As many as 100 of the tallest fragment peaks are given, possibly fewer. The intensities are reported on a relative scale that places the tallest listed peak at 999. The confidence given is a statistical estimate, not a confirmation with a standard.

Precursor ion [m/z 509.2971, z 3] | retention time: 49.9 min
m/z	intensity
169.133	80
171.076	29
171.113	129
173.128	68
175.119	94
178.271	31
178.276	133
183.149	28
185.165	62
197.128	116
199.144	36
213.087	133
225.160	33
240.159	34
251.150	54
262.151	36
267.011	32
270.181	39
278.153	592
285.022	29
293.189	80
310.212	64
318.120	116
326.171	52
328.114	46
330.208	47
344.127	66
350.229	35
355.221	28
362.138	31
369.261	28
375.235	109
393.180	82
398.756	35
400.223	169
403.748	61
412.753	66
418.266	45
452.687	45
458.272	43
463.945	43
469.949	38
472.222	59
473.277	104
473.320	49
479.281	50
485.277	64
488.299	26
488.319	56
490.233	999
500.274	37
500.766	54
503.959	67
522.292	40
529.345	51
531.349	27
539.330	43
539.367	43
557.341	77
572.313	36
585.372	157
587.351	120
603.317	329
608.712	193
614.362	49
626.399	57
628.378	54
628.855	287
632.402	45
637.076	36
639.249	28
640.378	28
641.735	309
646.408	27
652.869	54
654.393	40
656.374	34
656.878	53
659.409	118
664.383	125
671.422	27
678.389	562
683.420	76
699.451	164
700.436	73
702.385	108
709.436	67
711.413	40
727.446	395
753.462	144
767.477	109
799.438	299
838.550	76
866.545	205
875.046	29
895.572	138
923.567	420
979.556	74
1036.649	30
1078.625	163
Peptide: GLVLRSTPVIPDMK (99%)
Mods: none
Molecular formula: C68H120N18O19S
Calculated monoisotopic mass: 1524.8698 Da
Mass error: -0.2 ppm
Species: Saccharomyces cerevisiae
Residues the ladder does not order: G1-L2, M13-K14
Identified fragments: y2 at 278.153; y3 at 393.180; y4 at 490.233; y5 at 603.317; y6 at 702.385; y7 at 799.438; y7 2+ at 400.223; y10 2+ at 572.313; y11 2+ at 628.855; y12 2+ at 678.389; b2 at 171.113; b3 at 270.181; b5 at 539.367; b6 at 626.399; b7 at 727.446; b8 2+ at 412.753; b9 at 923.567; b10 at 1036.649; y4-H2O at 472.222; b7-H2O at 709.436; b7-H2O 2+ at 355.221; b8-H2O 2+ at 403.748; a7 at 699.451; a9 at 895.572; int. PV-CO at 169.133; int. PV at 197.128; int. PD at 213.087; int. PVI at 310.212; int. IPD at 326.171; int. PDM at 344.127; int. VLR at 369.261; int. LRST at 458.272; int. PVIPD at 522.292

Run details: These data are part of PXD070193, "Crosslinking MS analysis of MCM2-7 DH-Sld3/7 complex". Taxon: Saccharomyces cerevisiae. Experimental condition: run type: fraction series; material: purified MCM2-7 double hexamer-Sld3/Sld7 protein complex; treatment: BS3 crosslinking; dose: 5 mM BS3; extract: tryptic peptides, size exclusion enriched crosslinked peptides; fraction: SEC fraction 9. The peptides come from proteins digested with trypsin. For these measurements the instrument was Orbitrap Fusion Lumos.